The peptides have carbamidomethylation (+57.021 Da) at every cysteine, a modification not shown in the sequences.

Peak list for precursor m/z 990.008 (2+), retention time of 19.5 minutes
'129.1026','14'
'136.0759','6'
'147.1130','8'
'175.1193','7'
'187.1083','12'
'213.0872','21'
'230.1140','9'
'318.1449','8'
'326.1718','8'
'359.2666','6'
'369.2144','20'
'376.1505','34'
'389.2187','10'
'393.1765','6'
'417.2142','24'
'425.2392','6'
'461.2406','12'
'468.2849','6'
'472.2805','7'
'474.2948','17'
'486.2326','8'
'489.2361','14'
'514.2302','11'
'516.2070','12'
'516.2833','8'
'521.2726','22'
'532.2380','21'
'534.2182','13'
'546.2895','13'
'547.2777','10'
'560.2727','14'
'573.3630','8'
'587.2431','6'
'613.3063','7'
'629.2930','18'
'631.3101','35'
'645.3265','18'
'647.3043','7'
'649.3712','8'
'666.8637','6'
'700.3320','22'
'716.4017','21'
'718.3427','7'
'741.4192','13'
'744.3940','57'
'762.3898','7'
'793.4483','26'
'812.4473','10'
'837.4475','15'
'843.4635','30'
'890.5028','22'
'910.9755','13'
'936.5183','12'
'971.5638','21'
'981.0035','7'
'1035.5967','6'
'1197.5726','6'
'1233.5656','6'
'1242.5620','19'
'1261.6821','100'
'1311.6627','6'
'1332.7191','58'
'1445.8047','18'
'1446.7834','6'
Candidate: GTPDYIAPEVVSTKPYNK [very strong]
Modified residues: none | Chemical formula: C90H139N21O29 | Intensity explained: 45% | Backbone bonds with an ion: 9 of 17 | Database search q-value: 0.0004 | Specificity: one end was not made by the enzyme | Residues whose order the peaks leave open: G1-T2, P3-Y5, P8-V10, S12-T13, P15-N17
Fragment annotation:
129.1026: y1-H2O
136.0759: imm Y
147.1130: y1
326.1718: int. PEV
376.1505: int. PDY
389.2187: int. KPY
425.2392: int. PEVV
489.2361: int. PDYI
516.2070: b5-H2O
521.2726: y4
534.2182: b5
560.2727: int. PDYIA
629.2930: b6-H2O
647.3043: b6
649.3712: y5
666.8637: y12^2
700.3320: b7-H2O
718.3427: b7
837.4475: y7
910.9755: y16^2
936.5183: y8
981.0035: prec-H2O^2
1261.6821: y11
1332.7191: y12
1445.8047: y13

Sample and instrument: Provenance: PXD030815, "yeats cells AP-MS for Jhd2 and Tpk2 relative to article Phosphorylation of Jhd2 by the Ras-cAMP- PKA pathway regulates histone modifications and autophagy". Species sampled: Saccharomyces cerevisiae. The study asks how glucose availability, via the Ras-cAMP-PKA pathway, regulates histone H3K4 trimethylation through phosphorylation of the demethylase Jhd2 by the PKA subunit Tpk2. Affinity purification-mass spectrometry of tagged Jhd2 and Tpk2 from yeast was used to find interacting proteins and to map Jhd2 phosphorylation sites (S321, S340). Experimental condition: material: affinity-purified protein complexes from cell lysate; medium: YPD rich medium; time: grown to OD600 1.0; extract: anti-FLAG or IgG bead affinity purification, on-bead trypsin digest. Digestion of the proteins employed trypsin. Instrument: Q Exactive HF; fragmentation: HCD.